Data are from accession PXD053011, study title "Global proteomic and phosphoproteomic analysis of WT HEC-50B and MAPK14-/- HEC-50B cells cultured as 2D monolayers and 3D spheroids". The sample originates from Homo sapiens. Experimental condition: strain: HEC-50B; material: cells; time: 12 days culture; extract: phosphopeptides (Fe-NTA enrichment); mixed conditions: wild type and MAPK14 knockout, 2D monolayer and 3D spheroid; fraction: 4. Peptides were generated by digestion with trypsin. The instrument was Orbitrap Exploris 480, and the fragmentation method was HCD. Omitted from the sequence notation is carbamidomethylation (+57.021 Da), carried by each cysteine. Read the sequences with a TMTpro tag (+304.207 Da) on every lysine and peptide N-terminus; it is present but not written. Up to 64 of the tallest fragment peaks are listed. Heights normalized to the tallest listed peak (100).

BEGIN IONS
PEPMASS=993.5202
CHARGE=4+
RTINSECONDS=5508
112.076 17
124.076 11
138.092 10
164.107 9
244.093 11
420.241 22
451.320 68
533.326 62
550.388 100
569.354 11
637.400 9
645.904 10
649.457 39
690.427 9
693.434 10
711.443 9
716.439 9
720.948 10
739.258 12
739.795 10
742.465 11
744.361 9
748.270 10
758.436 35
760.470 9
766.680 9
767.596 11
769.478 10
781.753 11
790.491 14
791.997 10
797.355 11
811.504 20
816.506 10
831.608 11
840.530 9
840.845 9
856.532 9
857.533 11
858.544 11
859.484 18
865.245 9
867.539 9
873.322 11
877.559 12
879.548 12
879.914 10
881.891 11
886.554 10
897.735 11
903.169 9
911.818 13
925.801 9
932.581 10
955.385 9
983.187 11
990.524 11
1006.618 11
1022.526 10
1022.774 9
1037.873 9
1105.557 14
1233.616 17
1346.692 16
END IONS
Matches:
#1 DLPQTMDQIQDQFNDLVISDGSSLEDLVVK - probable, 90%
Modified residues: only the fixed ones
Chemical formula: C160[13C]14H282N38[15N]4O60S
Monoisotopic mass: 3970.0378 Da
Error: +3.5 ppm
Explained intensity: 44%
Cleavages seen: 12 of 29
Neutral mass: 3970.052 Da
Order not shown by the fragments: P3-Q4, Q10-L24, E25-L27
Assigned peaks: 244.093 is internal DQ; 420.241 is b1; 451.320 is y1; 533.326 is b2; 550.388 is y2; 649.457 is y3; 758.436 is b4; 859.484 is b5; 990.524 is b6; 1006.618 is y6; 1105.557 is b7; 1233.616 is b8; 1346.692 is b9